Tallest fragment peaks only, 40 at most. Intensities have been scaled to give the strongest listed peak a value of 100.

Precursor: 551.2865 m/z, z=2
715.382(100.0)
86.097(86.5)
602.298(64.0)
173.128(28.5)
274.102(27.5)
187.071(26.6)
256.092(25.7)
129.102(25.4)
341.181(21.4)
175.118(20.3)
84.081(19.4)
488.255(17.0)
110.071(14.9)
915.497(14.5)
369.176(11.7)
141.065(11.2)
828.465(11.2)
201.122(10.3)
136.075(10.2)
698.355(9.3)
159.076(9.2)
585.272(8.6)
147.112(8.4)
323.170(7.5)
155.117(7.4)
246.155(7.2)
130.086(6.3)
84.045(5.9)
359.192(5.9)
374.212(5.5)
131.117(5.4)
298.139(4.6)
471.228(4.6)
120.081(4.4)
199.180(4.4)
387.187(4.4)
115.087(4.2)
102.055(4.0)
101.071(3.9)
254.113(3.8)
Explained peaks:
84.045,imm(Q-NH3)
86.097,imm(L/I)
101.071,imm(Q)
159.076,a2
173.128,internal SI-CO
175.118,y1
187.071,b2
201.122,internal SI
246.155,y2
256.092,b3-H2O
274.102,b3
359.192,a4
369.176,b4-H2O
374.212,y3
387.187,b4
471.228,y4-NH3
488.255,y4
585.272,y5-NH3
602.298,y5
698.355,y6-NH3
715.382,y6
828.465,y7
915.497,y8
Rank 1: ADSILNNQAR 0.99
PTMs: none
Chemical formula: C44H76N16O17
Calculated monoisotopic mass: 1100.5574 Da
Explained intensity: 76%
Cleavages seen: 8 of 9
Observed mass: 1100.558 Da
Order taken from the database: A1-D2

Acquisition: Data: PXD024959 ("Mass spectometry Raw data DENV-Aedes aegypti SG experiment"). The study covers Aedes aegypti and Dengue virus. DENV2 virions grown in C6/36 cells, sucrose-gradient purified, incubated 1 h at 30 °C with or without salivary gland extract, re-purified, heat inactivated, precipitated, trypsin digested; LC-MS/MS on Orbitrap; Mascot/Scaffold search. Digestion: trypsin.